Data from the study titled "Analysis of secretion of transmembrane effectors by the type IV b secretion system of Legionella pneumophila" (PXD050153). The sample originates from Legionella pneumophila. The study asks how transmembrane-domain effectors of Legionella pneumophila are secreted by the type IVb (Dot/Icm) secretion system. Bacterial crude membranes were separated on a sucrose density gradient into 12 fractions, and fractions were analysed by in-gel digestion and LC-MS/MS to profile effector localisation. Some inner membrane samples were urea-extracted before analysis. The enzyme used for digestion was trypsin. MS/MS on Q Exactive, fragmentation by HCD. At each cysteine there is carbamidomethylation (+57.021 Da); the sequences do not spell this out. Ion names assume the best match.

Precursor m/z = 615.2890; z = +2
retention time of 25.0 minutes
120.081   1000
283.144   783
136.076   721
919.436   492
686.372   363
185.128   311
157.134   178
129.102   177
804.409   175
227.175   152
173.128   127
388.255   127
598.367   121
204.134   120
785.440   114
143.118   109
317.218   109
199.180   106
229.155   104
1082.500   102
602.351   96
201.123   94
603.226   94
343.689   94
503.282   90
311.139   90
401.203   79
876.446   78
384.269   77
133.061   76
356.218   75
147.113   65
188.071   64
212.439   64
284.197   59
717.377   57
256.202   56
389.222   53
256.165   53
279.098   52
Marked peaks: 120.081 = F immonium, 283.144 = a2, 136.076 = Y immonium, 919.436 = y9, 185.128 = internal AL, 157.134 = internal AL-28, 129.102 = y1-18, 804.409 = y8, 388.255 = y4, 204.134 = y2, 317.218 = y3, 1082.500 = y10, 602.351 = y6, 503.282 = y5, 311.139 = b2, 147.113 = y1, 717.377 = y7, 279.098 = internal YD
Suggested sequence: FYDSDVDALGK
Confidence: confident
Monoisotopic mass: 1228.5612 Da; Precursor mass error: +1.8 ppm; Share of listed intensity explained: 68%; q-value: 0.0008; Precursor neutral mass: 1228.563 Da